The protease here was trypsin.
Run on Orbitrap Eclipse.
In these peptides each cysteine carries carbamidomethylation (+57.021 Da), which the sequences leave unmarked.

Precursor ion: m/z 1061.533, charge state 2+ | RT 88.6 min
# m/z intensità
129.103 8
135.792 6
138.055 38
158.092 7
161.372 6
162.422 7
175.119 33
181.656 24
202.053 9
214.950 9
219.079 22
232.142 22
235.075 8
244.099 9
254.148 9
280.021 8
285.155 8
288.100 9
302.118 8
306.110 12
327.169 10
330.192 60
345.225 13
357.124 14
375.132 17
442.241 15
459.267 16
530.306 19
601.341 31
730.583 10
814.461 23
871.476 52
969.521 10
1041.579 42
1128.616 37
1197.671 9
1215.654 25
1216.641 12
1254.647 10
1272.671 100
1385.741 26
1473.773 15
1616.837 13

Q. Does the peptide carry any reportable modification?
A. Yes, the peptide is modified: oxidation on M2.

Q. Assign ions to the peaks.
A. y1 175.119, y2 232.142, y3 345.225, y4 459.267, y5 530.306, y6 601.341, y9 814.461, y10 871.476, y12 1041.579, y13 1128.616, y14 1215.654, y15 1272.671, y16 1385.741, y19 1616.837, b2 219.079, b3 306.110, y1-NH3 158.092, y4-NH3 442.241, y15-H2O 1254.647, b3-H2O 288.100, b4-H2O 375.132, internal M(ox)S 235.075, internal NLG 285.155

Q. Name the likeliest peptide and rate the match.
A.
  AM(ox)SSLGSSLGSSGLGGGVAANLGR: high

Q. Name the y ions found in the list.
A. y1, y2, y3, y4, y5, y6, y9, y10, y12, y13, y14, y15, y16 and y19.